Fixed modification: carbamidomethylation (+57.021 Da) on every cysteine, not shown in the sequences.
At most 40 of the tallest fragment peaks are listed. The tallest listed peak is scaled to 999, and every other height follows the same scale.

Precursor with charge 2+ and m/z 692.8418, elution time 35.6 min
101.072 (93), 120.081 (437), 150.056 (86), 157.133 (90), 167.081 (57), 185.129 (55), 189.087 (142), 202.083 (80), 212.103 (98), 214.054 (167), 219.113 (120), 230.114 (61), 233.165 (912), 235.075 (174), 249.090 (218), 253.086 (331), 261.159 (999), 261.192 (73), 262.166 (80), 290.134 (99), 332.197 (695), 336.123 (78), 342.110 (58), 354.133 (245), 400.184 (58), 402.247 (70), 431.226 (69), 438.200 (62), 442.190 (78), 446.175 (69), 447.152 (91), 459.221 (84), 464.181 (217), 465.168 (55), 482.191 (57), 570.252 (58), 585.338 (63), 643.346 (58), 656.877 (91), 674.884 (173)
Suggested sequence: LFALGTSNVQTM[Oxidation]S (probable, 85%)
Modified residues: oxidation on M12; Molecular formula: C59H97N15O21S; Share of listed intensity explained: 78%; Backbone bonds with an ion: 5 of 12; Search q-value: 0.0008; Neutral mass: 1383.669 Da; Cleavage: one end was not made by the enzyme
What each peak is:
101.072 93 Q immonium
120.081 437 F immonium
150.056 86 unassigned
157.133 90 internal AL-CO
167.081 57 unassigned
185.129 55 internal AL
189.087 142 y2-CH4SO
202.083 80 internal SN
212.103 98 internal QT-H2O
214.054 167 unassigned
219.113 120 internal FA
230.114 61 internal QT
233.165 912 a2
235.075 174 y2-H2O
249.090 218 internal TM[Oxidation]
253.086 331 y2
261.159 999 b2
261.192 73 unassigned
262.166 80 unassigned
290.134 99 y3-CH4SO
332.197 695 b3
336.123 78 y3-H2O
342.110 58 unassigned
354.133 245 y3
400.184 58 unassigned
402.247 70 unassigned
431.226 69 unassigned
438.200 62 unassigned
442.190 78 unassigned
446.175 69 unassigned
447.152 91 unassigned
459.221 84 unassigned
464.181 217 y4-H2O
465.168 55 y4-NH3
482.191 57 y4
570.252 58 unassigned
585.338 63 b6-H2O
643.346 58 unassigned
656.877 91 unassigned
674.884 173 unassigned

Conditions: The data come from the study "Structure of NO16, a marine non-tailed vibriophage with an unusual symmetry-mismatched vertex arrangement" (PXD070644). The study's record names Vibrio anguillarum and Elsinorevirus NO16. Digested with trypsin. MS2 spectra: HCD, acquired on Orbitrap Exploris 240.